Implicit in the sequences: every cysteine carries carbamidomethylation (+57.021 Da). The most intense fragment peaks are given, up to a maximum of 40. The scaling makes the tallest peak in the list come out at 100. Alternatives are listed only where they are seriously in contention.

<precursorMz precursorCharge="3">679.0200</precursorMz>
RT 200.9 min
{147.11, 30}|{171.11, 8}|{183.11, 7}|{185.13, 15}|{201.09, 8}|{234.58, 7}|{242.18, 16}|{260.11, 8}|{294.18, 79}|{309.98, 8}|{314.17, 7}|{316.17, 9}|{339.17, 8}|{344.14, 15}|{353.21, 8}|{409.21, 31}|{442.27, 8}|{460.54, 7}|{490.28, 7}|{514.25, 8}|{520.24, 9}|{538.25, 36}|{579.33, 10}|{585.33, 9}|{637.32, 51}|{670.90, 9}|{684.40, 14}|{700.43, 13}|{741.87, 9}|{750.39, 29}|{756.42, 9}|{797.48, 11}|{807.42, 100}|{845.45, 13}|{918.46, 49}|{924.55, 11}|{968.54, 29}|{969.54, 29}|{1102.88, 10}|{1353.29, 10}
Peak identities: y7 807.42; y2 294.18; y5 637.32; y8-17 918.46; y4 538.25; y3 409.21; y1 147.11; b9 iso1 969.54; y6 750.39; b9 968.54; b2 242.18; int VED 344.14; b6 684.40; b7 797.48; y4-18 520.24; int EA 201.09; int LG 171.11; int MQ 260.11; int LEA 314.17
Candidate peptides:
1. LKLEAELGNMQGLVEDFK selected as M+1	70%
2. LKLEAELGNMQ(deam)GLVEDFK	15%
Deamidation and a 13C precursor both add about 1 Da.
Protein match: Keratin, type II cytoskeletal 8 (KRT8, P05787); Residues: 159-176; Organism: Homo sapiens; Neutral mass: 2034.038 Da (M+1 peak)

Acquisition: Material from Homo sapiens was analysed. Sample conditions: material: colon mucosa biopsy (sigmoid); clinical group: healthy control; method: nanoLC C18, Q Exactive Plus, positive DDA, label-free. Digestion enzyme: trypsin. MS2 fragmentation method: HCD.